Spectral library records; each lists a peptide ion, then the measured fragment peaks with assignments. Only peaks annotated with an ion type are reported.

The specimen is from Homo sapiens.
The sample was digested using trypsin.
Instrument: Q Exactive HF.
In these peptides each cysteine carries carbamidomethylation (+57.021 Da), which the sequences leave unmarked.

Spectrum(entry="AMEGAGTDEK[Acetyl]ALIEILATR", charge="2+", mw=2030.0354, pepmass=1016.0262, ms2=[(175.090,531,"a_2"),(175.118,567,"y_1"),(347.202,737,"y_3"),(460.284,674,"y_4"),(702.412,534,"y_6"),(815.497,875,"y_7"),(928.574,710,"y_8"),(999.618,999,"y_9"),(1169.712,646,"y_10"),(1298.750,738,"y_11"),(1413.770,573,"y_12"),(1571.851,532,"y_14"),(1572.854,749,"y_14 M+1")])
Estimated probability: 99%

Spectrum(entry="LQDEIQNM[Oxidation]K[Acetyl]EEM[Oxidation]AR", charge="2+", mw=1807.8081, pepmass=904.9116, ms2=[(175.119,293,"y_1"),(225.122,360,"b_2-NH3"),(242.150,779,"b_2"),(357.177,999,"b_3"),(393.193,283,"y_3"),(458.229,458,"a_4"),(486.220,782,"b_4"),(522.236,401,"y_4"),(651.276,351,"y_5"),(757.384,564,"y_6-CH4SO"),(821.388,474,"y_6"),(1146.520,963,"y_9-CH4SO"),(1210.530,504,"y_9")])
Estimated probability: 99%